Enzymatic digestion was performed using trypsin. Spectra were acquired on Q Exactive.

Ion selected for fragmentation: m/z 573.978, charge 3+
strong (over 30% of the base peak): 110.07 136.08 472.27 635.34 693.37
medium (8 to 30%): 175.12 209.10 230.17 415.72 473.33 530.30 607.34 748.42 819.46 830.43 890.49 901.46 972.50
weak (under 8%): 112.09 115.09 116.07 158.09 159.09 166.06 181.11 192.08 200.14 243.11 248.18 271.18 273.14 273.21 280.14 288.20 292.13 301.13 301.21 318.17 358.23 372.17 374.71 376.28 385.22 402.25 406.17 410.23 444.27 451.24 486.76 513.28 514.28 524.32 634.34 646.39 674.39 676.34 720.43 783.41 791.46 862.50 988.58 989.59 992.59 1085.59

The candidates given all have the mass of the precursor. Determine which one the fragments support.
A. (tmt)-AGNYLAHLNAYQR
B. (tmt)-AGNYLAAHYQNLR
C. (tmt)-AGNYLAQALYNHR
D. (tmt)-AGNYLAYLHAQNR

It's B: (tmt)-AGNYLAAHYQNLR.

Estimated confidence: firm, 99%
Explained peaks:
175.12 y1+
288.20 y2+
402.25 y3+
530.30 y4+
693.37 y5+
830.43 y6+
415.72 y6++
901.46 y7+
451.24 y7++
972.50 y8+
486.76 y8++
1085.59 y9+
301.21 b1+
358.23 b2+
472.27 b3+
635.34 b4+
748.42 b5+
819.46 b6+
890.49 b7+
514.28 b8++
158.09 y1-NH3+
271.18 y2-NH3+
385.22 y3-NH3+
513.28 y4-NH3+
676.34 y5-NH3+
273.21 a1+
607.34 a4+
720.43 a5+
791.46 a6+
862.50 a7+
181.11 int. AH-CO
209.10 int. AH
243.11 int. QN
273.14 int. HY-CO
280.14 int. AAH
292.13 int. YQ
301.13 int. HY
372.17 int. AHY
406.17 int. YQN
110.07 imm. H
112.09 imm. R-NH3
136.08 imm. Y
230.17 tag ion